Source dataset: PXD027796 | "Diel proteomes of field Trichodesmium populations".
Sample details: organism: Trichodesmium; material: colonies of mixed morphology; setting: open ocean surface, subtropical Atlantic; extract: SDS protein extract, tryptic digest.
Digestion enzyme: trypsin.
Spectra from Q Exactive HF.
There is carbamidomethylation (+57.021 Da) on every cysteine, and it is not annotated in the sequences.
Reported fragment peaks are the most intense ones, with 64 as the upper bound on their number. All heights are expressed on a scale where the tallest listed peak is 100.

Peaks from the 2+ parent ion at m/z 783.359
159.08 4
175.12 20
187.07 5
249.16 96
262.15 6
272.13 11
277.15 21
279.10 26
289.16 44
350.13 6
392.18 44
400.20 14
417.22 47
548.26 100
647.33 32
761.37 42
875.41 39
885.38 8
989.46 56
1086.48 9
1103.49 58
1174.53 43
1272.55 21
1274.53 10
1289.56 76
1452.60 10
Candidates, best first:
1. IYDANNNNVMQNR (99%)
Formula: C63H100N22O23S
Theoretical neutral mass: 1564.7052 Da
Fragment matches: DA-CO internal at 159.08, y1 at 175.12, DA internal at 187.07, a2 at 249.16, y2-NH3 at 272.13, b2 at 277.15, YD internal at 279.10, y2 at 289.16, YDA internal at 350.13, b3 at 392.18, y3-NH3 at 400.20, y3 at 417.22, y4 at 548.26, y5 at 647.33, y6 at 761.37, y7 at 875.41, y8 at 989.46, y9 at 1103.49, y10 at 1174.53, y11 at 1289.56